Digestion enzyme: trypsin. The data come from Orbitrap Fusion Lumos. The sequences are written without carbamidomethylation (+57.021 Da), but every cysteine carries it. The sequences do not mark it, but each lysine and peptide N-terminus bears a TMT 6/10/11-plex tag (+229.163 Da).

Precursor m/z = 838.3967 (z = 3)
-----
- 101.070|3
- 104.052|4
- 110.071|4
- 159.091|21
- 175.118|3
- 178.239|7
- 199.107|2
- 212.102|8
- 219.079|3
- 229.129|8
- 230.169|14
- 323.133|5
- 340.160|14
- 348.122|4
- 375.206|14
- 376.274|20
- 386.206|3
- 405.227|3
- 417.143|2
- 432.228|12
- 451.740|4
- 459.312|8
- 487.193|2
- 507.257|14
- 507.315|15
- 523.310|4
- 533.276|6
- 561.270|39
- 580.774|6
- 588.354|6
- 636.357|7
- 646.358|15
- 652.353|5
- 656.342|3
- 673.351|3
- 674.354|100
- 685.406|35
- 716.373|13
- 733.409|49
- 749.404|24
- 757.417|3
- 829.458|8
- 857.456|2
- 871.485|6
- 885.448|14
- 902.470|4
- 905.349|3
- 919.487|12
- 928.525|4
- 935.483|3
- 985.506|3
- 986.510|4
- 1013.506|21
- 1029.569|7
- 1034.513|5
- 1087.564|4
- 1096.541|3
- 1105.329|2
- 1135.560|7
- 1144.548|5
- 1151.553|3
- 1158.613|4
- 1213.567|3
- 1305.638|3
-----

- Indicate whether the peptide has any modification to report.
  Yes. Mods: oxidation on M10.

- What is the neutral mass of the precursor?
  2512.168 Da [(m/z − 1.00728) × 3].

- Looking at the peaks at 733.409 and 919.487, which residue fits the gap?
  For a gap of 186.078, the match is tryptophan (W), with residue mass 186.079.

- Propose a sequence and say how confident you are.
  SDELPNQMSM[Oxidation]TDWPEMK, probability 0.90; else SDELPNQM[Oxidation]SMTDWPEMK, probability 0.10
Too few site-determining ions to place the modification firmly.

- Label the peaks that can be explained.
  y(1) (376.274), y(2) (507.315), y(3) (636.357), y(4) (733.409), y(5) (919.487), y(6) (1034.513), y(7) (1135.560), b(2) (432.228), b(3) (561.270), b(4) (674.354), b(6) (885.448), b(7) (1013.506), b(8) (1144.548), y(5)-NH3 (902.470), y(9)-CH4SO (1305.638), b(4)-H2O (656.342), b(9)-H2O (1213.567), a(3) (533.276), a(4) (646.358), a(6) (857.456), a(7) (985.506), internal PN (212.102), internal MS (219.079), internal PNQ (340.160), immonium Q (101.070), immonium M (104.052), immonium W (159.091), cleaved tag (230.169), a(7) isotope (986.510)

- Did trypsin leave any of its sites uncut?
  Zero missed sites.

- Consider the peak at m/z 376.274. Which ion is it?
  Peak at m/z 376.274, assigned y(1): the last residue (K), charge 1+.